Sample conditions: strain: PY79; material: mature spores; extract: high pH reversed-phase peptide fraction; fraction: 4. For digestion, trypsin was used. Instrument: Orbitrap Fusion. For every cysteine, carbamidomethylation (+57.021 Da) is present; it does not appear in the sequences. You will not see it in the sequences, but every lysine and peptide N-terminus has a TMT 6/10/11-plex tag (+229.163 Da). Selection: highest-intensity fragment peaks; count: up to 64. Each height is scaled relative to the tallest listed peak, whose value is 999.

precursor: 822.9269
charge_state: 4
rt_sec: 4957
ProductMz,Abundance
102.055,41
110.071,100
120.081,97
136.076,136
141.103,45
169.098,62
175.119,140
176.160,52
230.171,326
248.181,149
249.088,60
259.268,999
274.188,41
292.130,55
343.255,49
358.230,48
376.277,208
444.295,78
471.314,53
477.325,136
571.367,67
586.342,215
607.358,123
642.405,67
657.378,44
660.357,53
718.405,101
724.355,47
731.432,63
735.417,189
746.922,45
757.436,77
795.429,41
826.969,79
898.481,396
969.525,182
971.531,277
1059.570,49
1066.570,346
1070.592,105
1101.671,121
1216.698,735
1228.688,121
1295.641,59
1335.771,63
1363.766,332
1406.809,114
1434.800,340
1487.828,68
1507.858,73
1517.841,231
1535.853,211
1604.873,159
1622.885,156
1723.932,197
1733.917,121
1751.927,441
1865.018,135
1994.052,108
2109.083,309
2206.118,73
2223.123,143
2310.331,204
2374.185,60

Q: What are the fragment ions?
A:
m/z 175.119: y(1)
m/z 274.188: y(2)
m/z 444.295: y(4)
m/z 607.358: y(5)
m/z 735.417: y(6)
m/z 898.481: y(7)
m/z 969.525: y(8)
m/z 1066.570: y(9)
m/z 1295.641: y(11)
m/z 358.230: b(2)
m/z 471.314: b(3)
m/z 586.342: b(4)
m/z 657.378: b(5)
m/z 1101.671: b(7)
m/z 1216.698: b(8)
m/z 1363.766: b(9)
m/z 1434.800: b(10)
m/z 1535.853: b(11)
m/z 1622.885: b(12)
m/z 1751.927: b(13)
m/z 1865.018: b(14)
m/z 1994.052: b(15)
m/z 2109.083: b(16)
m/z 2223.123: b(17)
m/z 1517.841: b(11)-18
m/z 1604.873: b(12)-18
m/z 1733.917: b(13)-18
m/z 2374.185: b(19)-17
m/z 1335.771: a(9)
m/z 1406.809: a(10)
m/z 1507.858: a(11)
m/z 1723.932: a(13)
m/z 141.103: int PA-28
m/z 169.098: int PA
m/z 292.130: int YQ
m/z 102.055: Imm-E
m/z 120.081: Imm-F
m/z 136.076: Imm-Y
m/z 230.171: intact tag

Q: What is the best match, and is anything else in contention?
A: GALDASKDFATSELEDNPAYQYAVVR, near certain, 99%

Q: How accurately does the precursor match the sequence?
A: The m/z should be 822.9252 in theory, so the error is +2.1 ppm.

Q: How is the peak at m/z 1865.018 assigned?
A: The identity of the m/z 1865.018 peak is b(14): the first 14 residues (GALDASKDFATSEL), charge 1+.

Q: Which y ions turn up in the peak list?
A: y1, y2, y4, y5, y6, y7, y8, y9 and y11.

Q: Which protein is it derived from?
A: Glucose-6-phosphate isomerase (pgi, P80860), residues 232 to 257.